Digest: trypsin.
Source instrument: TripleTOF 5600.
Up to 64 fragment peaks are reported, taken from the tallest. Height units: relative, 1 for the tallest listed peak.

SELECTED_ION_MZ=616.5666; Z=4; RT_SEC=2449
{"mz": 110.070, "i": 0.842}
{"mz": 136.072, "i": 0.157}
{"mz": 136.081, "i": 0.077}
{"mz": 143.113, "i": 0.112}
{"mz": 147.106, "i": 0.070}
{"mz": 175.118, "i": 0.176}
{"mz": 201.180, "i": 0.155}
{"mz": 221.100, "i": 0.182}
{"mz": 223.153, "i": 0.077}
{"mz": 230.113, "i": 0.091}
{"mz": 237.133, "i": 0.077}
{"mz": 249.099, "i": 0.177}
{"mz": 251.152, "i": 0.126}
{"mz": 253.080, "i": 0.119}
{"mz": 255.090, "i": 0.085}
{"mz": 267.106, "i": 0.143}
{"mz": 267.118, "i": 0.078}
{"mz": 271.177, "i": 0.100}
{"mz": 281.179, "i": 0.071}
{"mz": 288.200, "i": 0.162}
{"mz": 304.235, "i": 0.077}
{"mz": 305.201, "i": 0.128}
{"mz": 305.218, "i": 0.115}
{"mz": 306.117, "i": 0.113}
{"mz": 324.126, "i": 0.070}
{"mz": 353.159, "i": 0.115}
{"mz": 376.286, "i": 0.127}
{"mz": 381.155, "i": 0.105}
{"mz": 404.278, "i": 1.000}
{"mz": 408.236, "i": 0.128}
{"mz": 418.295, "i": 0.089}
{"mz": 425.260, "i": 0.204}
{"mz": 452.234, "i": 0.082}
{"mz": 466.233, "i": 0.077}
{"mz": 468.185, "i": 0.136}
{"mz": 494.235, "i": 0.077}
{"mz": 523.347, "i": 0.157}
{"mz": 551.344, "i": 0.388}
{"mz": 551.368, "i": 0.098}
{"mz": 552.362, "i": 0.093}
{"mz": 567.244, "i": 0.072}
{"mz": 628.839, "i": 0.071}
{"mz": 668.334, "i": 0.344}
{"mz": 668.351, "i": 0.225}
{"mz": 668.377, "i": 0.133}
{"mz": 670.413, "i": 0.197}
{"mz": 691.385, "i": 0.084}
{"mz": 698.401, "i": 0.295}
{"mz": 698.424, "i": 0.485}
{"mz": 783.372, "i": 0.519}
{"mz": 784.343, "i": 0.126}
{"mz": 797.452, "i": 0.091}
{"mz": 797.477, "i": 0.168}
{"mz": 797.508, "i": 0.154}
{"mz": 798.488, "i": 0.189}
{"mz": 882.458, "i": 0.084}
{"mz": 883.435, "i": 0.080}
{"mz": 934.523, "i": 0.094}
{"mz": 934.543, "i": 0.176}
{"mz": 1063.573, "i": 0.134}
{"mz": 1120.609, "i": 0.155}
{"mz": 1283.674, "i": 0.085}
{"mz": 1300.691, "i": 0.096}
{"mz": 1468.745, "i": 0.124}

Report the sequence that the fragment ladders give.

The 4+ precursor at m/z 616.5666 corresponds to a neutral mass of 2462.237 Da.

We read the y series from the C-terminus, starting from water plus a proton (19.018):
y1 175.118: +156.100 = R
y2 288.200: +113.082 = L/I
y3 425.260: +137.060 = H
y? 668.351: +243.091 = a gap that may be D + Q, or E + N, or G + W (this step gives no order)
y? 783.372: +115.021 = D
y? 882.458: +99.086 = V
The gap from the last y ion to the whole peptide (MH+) is 1580.79, which corresponds to a gap that this step does not resolve

From a start of one proton (1.007), the b ions read from the N-terminal end:
b1 404.278: +403.271 = V with the terminal +304.21
b2 551.344: +147.066 = F
b3 698.424: +147.080 = F
b4 797.477: +99.053 = V
b5 934.543: +137.066 = H
b6 1063.573: +129.030 = E
b7 1120.609: +57.036 = G
b8 1283.674: +163.065 = Y
b10 1468.745: +185.071 = a gap that may be A + N, or G + Q (this step gives no order)

Across the two ladders, b 1468.745 to the complement of y 882.458: 113.05 = L/I

Result: [iTRAQ8plex]-VFFVHEGY[gap 185.071]LVD[gap 243.091]HLR, incomplete where a mass is shown. Mass does not tell L from I, so L stands for either.

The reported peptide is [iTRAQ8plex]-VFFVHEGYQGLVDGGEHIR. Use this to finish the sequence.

185.071: QG, 185.080 by calculation
243.091: GGE, 243.086 by calculation
Peptide mass: 2462.265 Da (calculated).

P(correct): 99%
Peak identities: 110.070 imm. H, 175.118 y1, 237.133 int. VH, 249.099 int. HE-H2O, 267.106 int. HE, 271.177 y2-NH3, 288.200 y2, 306.117 int. HEG-H2O, 324.126 int. HEG, 376.286 a1, 404.278 b1, 408.236 y3-NH3, 425.260 y3, 523.347 a2, 551.344 b2, 668.351 y6, 670.413 a3, 698.424 b3, 783.372 y7, 797.477 b4, 882.458 y8, 883.435 y16^2, 934.543 b5, 1063.573 b6, 1120.609 b7, 1283.674 b8, 1468.745 b10